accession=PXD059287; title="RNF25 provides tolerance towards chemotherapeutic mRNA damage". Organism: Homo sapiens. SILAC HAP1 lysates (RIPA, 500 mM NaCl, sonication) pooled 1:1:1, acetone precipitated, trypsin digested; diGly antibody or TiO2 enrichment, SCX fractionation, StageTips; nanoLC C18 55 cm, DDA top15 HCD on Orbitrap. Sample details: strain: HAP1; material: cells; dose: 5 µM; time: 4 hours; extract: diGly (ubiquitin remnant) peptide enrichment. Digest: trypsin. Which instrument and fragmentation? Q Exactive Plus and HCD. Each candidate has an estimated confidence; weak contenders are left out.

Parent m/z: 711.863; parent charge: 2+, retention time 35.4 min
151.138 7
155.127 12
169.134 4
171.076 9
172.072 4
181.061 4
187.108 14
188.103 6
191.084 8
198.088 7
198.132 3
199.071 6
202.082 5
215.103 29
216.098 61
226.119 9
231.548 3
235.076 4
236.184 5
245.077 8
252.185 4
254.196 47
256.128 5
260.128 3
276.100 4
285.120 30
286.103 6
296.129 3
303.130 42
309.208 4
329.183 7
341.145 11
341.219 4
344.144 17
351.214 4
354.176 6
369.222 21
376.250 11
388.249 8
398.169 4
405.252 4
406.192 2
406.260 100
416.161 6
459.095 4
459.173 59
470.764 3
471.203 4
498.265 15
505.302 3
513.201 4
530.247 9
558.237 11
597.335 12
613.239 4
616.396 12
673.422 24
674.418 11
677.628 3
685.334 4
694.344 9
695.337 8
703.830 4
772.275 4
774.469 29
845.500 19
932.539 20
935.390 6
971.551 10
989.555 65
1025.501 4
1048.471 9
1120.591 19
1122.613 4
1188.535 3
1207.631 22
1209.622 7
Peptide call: TNSMGSATGPLPGTK(+4.03)
Reliability: 0.99
Not ruled out: nothing close
PTMs: a SILAC label on K15
Monoisotopic mass: 1421.7122 Da
Intensity explained: 53%
Backbone bonds with an ion: 12 of 14
Species: Homo sapiens
Precursor neutral mass: 1421.711 Da
Order not fixed by the main ion series: T1-N2, P10-L11
Explained peaks: [(151.138, "y1+"), (188.103, "a2+"), (198.088, "b2-H2O+"), (199.071, "b2-NH3+"), (202.082, "NS internal"), (216.098, "b2+"), (252.185, "y2+"), (256.128, "TGP internal"), (276.100, "SMG internal"), (285.120, "b3-H2O+"), (286.103, "b3-NH3+"), (303.130, "b3+"), (309.208, "y3+"), (388.249, "y4-H2O+"), (406.260, "y4+"), (416.161, "b4-H2O+"), (616.396, "y6+"), (673.422, "y7+"), (774.469, "y8+"), (845.500, "y9+"), (932.539, "y10+"), (971.551, "y11-H2O+"), (989.555, "y11+"), (1120.591, "y12+"), (1207.631, "y13+")]